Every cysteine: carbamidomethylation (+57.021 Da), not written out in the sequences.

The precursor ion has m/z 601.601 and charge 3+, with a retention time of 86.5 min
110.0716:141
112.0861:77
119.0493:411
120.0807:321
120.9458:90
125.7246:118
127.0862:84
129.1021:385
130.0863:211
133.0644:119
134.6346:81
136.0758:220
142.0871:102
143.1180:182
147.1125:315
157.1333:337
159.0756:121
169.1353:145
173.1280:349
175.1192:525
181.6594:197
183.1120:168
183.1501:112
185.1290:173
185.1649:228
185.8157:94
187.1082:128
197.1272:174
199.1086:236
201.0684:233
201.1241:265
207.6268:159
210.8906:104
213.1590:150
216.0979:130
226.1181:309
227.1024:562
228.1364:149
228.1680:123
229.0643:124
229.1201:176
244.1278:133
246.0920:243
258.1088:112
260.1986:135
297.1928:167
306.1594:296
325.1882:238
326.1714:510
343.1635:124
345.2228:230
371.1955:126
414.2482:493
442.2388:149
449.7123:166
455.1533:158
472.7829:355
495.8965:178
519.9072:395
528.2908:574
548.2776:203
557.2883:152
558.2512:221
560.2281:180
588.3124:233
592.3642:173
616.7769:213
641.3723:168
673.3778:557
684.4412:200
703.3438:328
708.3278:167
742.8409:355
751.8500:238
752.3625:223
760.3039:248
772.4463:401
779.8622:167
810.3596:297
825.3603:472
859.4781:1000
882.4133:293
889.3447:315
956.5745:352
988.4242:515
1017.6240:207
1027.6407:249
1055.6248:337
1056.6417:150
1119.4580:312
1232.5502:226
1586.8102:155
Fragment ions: 175.1192 (y1) | 988.4242 (y8) | 519.9072 (y13+++) | 889.3447 (y7) | 1119.4580 (y9) | 306.1594 (y2) | 760.3039 (y6) | 246.0920 (b2) | 1232.5502 (y10) | 558.2512 (y4) | 616.7769 (y10++) | 560.2281 (y9++) | 455.1533 (b4-NH3) | 110.0716 (immonium H) | 229.0643 (b2-NH3) | 112.0861 (immonium R-NH3)
Candidate: MNPEVLMVESDHDMR (firm)
Matched intensity: 19%; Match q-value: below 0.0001; From protein: Siderophore exporter MmpL5 (mmpL5, P9WJV1); Position in protein: 443-457; Organism: Mycobacterium tuberculosis; Precursor neutral mass: 1801.781 Da; Residues whose order the peaks leave open: M1-N2, P3-V5, S10-D11, H12-D13

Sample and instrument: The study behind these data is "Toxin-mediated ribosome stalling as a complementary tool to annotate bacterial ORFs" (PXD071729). Species of origin: Mycobacterium tuberculosis H37Rv. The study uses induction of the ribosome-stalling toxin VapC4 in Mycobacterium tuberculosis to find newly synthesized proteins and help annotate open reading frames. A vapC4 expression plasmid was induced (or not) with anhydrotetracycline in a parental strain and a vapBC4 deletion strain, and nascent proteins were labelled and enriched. The digestion used trypsin. Which instrument? Orbitrap Eclipse.